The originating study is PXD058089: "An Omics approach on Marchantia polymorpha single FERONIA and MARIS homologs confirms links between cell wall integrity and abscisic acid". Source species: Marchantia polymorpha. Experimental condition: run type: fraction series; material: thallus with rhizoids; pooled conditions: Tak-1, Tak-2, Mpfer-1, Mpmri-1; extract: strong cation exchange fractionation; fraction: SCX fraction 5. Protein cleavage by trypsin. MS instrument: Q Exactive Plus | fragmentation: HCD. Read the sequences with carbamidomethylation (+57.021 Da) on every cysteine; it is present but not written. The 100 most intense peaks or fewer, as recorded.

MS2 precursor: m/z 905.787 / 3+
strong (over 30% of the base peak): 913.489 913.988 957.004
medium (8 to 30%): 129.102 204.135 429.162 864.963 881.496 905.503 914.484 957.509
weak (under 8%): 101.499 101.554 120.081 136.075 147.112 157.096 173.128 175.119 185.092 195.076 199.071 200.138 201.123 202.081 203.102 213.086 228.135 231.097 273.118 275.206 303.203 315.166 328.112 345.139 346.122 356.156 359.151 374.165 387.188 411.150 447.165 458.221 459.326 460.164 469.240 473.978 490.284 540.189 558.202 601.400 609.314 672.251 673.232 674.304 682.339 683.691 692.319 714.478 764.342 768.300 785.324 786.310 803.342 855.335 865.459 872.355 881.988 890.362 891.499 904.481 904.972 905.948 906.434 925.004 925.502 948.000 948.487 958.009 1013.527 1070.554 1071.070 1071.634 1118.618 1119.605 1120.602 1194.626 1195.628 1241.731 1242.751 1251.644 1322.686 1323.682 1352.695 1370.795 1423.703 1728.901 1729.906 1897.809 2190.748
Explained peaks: 147.11 (y1+ +K); 275.21 (y2+ +K); 459.33 (y4+ +AL); 601.40 (y6+ +AA); 714.48 (y7+ +I); 1071.63 (y10+ +DEL); 1241.73 (y12+ +GL); 1370.80 (y13+ +E); 1728.90 (y16+ +PNM(ox)); 864.96 (y16++); 913.49 (y17++ +P); 957.00 (y18++ +S); 1013.53 (y19++ +I); 1070.55 (y20++ +N); 231.10 (b2+ +ET); 346.12 (b3+ +D); 447.17 (b4+ +T); 803.34 (b7+ +ENI); 890.36 (b8+ +S); 129.10 (y1-H2O+); 925.00 (y18-CH4SO++); 948.00 (y18-H2O++); 948.49 (y18-NH3++); 213.09 (b2-H2O+); 328.11 (b3-H2O+); 429.16 (b4-H2O+); 558.20 (b5-H2O+); 672.25 (b6-H2O+); 673.23 (b6-NH3+); 785.32 (b7-H2O+); 786.31 (b7-NH3+); 872.36 (b8-H2O+); 203.10 (a2+); 157.10 (int SP-CO); 173.13 (int IS-CO); 185.09 (int SP); 200.14 (int NI-CO); 201.12 (int IS); 228.14 (int NI); 315.17 (int NIS); 345.14 (int TEN); 458.22 (int TENI); 460.16 (int DTEN); 865.46 (y16++ iso1); 913.99 (y17++ iso1); 914.48 (y17++ iso2); 925.50 (y18-CH4SO++ iso1); 957.51 (y18++ iso1); 958.01 (y18++ iso2); 1729.91 (y16+ iso1)
Ranked matches: {"ETDTENISPPNM(ox)EGLDELIAAALKK": 0.99}
Modifications: oxidation on M12
Calculated mass: 2714.3320 Da
Cleavages seen: 16 of 24
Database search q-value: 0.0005
Neutral mass: 2714.339 Da